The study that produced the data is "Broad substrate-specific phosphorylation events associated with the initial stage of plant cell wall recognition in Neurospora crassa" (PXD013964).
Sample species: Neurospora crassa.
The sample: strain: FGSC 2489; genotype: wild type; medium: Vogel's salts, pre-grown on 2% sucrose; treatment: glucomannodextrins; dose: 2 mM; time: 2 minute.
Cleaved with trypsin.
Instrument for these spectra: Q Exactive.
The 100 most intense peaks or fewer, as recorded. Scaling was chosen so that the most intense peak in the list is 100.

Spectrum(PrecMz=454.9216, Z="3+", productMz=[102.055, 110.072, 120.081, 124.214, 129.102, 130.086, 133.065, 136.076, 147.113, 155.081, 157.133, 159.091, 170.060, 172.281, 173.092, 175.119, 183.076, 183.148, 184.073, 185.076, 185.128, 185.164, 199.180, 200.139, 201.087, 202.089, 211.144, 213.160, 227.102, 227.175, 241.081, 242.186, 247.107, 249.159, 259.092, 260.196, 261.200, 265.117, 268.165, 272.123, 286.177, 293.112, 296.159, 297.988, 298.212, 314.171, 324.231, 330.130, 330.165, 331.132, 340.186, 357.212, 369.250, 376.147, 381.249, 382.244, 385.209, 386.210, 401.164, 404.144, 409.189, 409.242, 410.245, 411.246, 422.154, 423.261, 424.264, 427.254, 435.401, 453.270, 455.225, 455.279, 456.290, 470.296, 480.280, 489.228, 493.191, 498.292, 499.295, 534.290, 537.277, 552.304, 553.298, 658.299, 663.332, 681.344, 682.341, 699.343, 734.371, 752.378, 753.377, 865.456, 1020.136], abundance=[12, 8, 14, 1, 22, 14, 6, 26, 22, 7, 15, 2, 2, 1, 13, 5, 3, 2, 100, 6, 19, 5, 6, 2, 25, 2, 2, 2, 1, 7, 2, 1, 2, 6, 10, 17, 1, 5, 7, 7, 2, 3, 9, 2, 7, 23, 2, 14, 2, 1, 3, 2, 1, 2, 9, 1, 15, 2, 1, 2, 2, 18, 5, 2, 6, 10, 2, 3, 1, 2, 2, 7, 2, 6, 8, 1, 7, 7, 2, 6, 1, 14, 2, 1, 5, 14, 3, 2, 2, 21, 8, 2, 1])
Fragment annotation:
136.076,immonium Y
201.087,b_2
314.171,b_3
129.102,y_1-H2O
147.113,y_1
752.378,y_6
185.128,int AI
409.242,b_4-H2O
260.196,y_2
385.209,int ALAE
157.133,int AI-CO
130.086,y_1-NH3
552.304,y_4
330.130,int AEE
681.344,y_5
173.092,a_2
102.055,a_1
423.261,y_3
259.092,int EE
296.159,b_3-H2O
480.280,b_5-H2O
753.377,y_6 iso1
498.292,b_5
493.191,int AEEY
298.212,int AIL
227.175,int IL
534.290,y_4-H2O
470.296,a_5
422.154,int EEY
199.180,int IL-CO
663.332,y_5-H2O
265.117,int EY-CO
410.245,b_4-H2O iso1
293.112,int EY
183.076,b_2-H2O
682.341,y_5 iso1
427.254,b_4
424.264,y_3 iso1
386.210,int ALAE iso1
286.177,a_3
411.246,b_4-H2O iso2
241.081,int EE-H2O
499.295,b_5 iso1
202.089,b_2 iso1
404.144,int EEY-H2O
734.371,y_6-H2O
865.456,y_7
242.186,y_2-H2O
369.250,int AILA
261.200,y_2 iso1
331.132,int AEE iso1
Sequence: EAILALAEEYLK
ID confidence: 99%
Other candidates: n/a
Modified residues: none | Formula: C63H103N13O20 | Theoretical neutral mass: 1361.7442 Da | Precursor error: -0.9 ppm | Bonds covered: 10 of 11 | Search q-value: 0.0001 | Taxon: Neurospora crassa | Stretches of unproven order: E1-A2